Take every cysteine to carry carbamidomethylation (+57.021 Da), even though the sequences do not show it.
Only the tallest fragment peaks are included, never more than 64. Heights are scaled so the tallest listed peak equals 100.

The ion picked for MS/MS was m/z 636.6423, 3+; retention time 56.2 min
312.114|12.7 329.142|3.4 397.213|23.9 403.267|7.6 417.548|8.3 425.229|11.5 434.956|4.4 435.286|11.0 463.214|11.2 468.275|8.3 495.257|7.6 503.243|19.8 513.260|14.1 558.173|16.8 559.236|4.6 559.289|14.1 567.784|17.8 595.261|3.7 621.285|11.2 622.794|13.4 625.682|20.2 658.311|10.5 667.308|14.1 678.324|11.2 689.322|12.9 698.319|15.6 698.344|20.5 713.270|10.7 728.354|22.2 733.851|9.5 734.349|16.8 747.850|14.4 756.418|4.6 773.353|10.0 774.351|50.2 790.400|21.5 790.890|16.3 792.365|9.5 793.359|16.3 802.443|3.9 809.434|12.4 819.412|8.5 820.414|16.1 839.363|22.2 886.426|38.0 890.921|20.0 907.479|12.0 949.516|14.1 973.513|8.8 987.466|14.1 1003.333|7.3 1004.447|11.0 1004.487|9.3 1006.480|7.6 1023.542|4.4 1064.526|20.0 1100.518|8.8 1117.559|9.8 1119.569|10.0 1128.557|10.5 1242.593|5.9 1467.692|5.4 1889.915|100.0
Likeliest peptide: QEALAYDLGEDWNQKK [fairly confident, 90%]
Molecular formula: C84H126N22O29 | Monoisotopic mass: 1906.9061 Da | Error: -0.5 ppm | Bond coverage: 6 of 15
Assignments: y3 at 403.267, y8 at 1004.487, y9 at 1117.559, y9^2 at 559.289, y11^2 at 698.319, y12^2 at 733.851, y13^2 at 790.400, b3 at 329.142, b5 at 513.260, y8-NH3 at 987.466, y9-NH3 at 1100.518, y11-H2O^2 at 689.322, b3-NH3 at 312.114, b5-H2O at 495.257, b6-H2O at 658.311, b7-H2O at 773.353, b8-H2O at 886.426, y12^2 isotope at 734.349

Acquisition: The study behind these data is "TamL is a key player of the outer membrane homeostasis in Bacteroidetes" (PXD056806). The material is from Flavobacterium johnsoniae. Experimental condition: medium: CYE medium. Digestion of the proteins employed trypsin. Instrument = timsTOF Pro.